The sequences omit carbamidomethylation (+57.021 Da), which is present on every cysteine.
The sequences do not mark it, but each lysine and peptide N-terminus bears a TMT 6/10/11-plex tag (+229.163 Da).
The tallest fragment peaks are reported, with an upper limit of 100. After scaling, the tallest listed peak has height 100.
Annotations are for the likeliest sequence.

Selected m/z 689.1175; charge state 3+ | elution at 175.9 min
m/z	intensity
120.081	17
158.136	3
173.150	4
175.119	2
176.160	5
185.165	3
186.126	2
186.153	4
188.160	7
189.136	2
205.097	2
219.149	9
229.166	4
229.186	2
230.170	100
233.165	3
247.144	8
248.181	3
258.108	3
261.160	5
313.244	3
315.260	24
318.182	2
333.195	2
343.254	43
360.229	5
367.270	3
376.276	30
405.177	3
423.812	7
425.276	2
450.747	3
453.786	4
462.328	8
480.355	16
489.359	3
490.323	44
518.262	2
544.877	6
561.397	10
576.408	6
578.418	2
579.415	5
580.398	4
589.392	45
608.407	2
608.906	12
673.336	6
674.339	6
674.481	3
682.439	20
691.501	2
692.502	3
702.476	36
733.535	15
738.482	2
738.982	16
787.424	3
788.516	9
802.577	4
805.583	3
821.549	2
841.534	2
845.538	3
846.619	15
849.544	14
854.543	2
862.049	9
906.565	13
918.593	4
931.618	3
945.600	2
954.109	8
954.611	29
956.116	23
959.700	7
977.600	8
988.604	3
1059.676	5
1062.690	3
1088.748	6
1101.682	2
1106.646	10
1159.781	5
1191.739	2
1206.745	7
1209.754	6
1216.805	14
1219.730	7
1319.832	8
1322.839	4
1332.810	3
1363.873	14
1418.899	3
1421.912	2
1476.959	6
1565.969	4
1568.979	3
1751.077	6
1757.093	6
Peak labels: 120.081 [F immonium], 205.097 [internal-FG], 219.149 [internal-FV-CO], 230.170 [intact tag], 233.165 [internal-LF-CO], 247.144 [internal-FV], 258.108 [internal-GAE], 261.160 [internal-LF], 315.260 [a1], 318.182 [internal-LFG], 343.254 [b1], 360.229 [internal-FVL], 367.270 [y2++], 376.276 [y1], 405.177 [internal-FGAE], 423.812 [y3++], 462.328 [a2], 480.355 [y4++], 490.323 [b2], 544.877 [y5++], 561.397 [a3], 580.398 [y6++], 589.392 [b3], 608.906 [y7++], 674.481 [a4], 682.439 [y8++], 702.476 [b4], 733.535 [y2], 738.982 [y9++], 788.516 [y10++], 821.549 [a5], 845.538 [b11++], 846.619 [y3], 849.544 [b5], 862.049 [y11++], 906.565 [b6], 959.700 [y4], 977.600 [b7], 1088.748 [y5], 1106.646 [b8], 1159.781 [y6], 1191.739 [a9], 1216.805 [y7], 1219.730 [b9], 1332.810 [b10], 1363.873 [y8], 1476.959 [y9]
Interpretation: LFVLFGAEILKK
Confidence in the match: 99%
Molecular formula: C93[13C]12H172N17[15N]3O21 | Mass error: -0.6 ppm | Intensity explained: 73% | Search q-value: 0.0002 | Source protein: Transaldolase (TALDO1, P37837) | Residues: 87-98 | Protein's organism: Homo sapiens | Observed mass: 2064.331 Da | Residues whose order the peaks leave open: none

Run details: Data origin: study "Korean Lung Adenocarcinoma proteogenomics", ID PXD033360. Taxonomy: Homo sapiens. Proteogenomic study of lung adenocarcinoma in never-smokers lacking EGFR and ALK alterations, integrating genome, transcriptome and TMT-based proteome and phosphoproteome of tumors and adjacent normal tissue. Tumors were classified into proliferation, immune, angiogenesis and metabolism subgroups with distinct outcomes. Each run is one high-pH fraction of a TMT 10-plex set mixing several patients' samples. The sample: material: lung tissue; clinical group: never-smoker lung adenocarcinoma without EGFR or ALK alteration; extract: tryptic peptides, high-pH reversed-phase fraction, global proteome; fraction: 19. Proteolysis was carried out with trypsin. Fragmentation by HCD; spectra measured on Q Exactive.